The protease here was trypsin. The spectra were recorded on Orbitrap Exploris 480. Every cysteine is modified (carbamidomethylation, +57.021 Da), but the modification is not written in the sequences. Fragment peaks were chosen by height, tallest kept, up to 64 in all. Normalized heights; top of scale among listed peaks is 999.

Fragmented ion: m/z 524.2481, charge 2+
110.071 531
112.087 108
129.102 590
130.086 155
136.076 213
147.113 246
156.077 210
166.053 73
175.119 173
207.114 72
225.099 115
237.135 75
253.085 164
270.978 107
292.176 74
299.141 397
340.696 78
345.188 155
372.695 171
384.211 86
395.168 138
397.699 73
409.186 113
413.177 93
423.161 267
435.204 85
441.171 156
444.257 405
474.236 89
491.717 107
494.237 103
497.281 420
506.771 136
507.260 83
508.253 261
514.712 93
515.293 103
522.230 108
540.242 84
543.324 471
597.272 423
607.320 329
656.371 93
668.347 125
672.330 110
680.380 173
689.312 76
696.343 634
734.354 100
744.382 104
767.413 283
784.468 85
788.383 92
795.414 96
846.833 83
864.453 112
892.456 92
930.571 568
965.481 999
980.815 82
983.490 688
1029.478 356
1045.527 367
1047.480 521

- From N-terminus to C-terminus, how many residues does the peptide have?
  The peptide is 9 residues long.

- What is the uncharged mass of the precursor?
  Computed: 1046.482 Da. Method: (m/z − 1.00728) × 2.

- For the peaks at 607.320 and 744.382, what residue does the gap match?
  Here the gap is 137.062, a match for histidine (H) with its residue mass of 137.059.

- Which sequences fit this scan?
  1. ESSHVVSM(+15.99)R 99%

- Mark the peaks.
  175.119  y1
409.186  y3
508.253  y4
607.320  y5
744.382  y6
372.695  y6++
441.171  b4
540.242  b5
345.188  y3-CH4SO
444.257  y4-CH4SO
543.324  y5-CH4SO
680.380  y6-CH4SO
340.696  y6-CH4SO++
767.413  y7-CH4SO
423.161  b4-H2O
522.230  b5-H2O
413.177  a4
110.071  imm(H)
112.087  imm(R-NH3)